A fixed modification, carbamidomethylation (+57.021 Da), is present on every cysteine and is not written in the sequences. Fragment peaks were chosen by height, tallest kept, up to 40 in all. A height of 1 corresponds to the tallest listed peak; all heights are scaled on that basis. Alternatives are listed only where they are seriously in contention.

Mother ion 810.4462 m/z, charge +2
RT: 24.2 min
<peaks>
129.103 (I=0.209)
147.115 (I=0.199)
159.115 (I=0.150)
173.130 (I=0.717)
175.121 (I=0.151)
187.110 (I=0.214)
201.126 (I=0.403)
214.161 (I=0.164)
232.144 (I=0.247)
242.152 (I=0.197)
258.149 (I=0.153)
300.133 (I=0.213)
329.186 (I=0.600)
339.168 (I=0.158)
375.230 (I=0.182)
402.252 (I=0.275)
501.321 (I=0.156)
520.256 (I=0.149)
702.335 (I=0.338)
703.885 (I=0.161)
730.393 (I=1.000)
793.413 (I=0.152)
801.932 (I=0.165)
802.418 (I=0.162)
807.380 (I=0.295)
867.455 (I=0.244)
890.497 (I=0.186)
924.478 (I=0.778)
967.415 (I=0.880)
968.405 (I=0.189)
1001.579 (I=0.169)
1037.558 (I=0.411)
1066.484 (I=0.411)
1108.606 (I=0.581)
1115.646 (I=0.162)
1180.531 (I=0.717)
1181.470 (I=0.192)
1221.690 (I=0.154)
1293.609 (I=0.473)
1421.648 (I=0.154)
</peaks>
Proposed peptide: VNGGAIALGHPLGGSGSR, probability 99%
Modifications: none | Precursor error: +14.7 ppm | Intensity explained: 35% | Cleavages seen: 9 of 17 | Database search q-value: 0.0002 | From protein: 3-ketoacyl-CoA thiolase, mitochondrial (ACAA2, P42765) | Position in protein: 343-360 | Neutral mass: 1618.878 Da | Peptide ends: one end was not made by the enzyme | Residues whose order the peaks leave open: V1-N2, G3-A5, P11-L12, G13-S17
Marked peaks: 175.12 -> y1; 520.26 -> y6; 730.39 -> y8; 867.46 -> y9; 924.48 -> y10; 1037.56 -> y11; 1108.61 -> y12; 1221.69 -> y13; 703.89 -> y16^2; 890.50 -> b10; 801.93 -> p-17^2; 242.15 -> GAI internal; 300.13 -> NGGA internal

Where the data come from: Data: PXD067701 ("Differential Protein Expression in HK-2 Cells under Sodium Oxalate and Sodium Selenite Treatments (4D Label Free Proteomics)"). Source organism: Homo sapiens. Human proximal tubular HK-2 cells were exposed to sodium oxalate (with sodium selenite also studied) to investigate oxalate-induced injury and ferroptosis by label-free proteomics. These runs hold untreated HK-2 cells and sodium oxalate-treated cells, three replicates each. The sample: strain: HK-2; material: cells. Digested with trypsin. Acquisition: HCD on Q Exactive.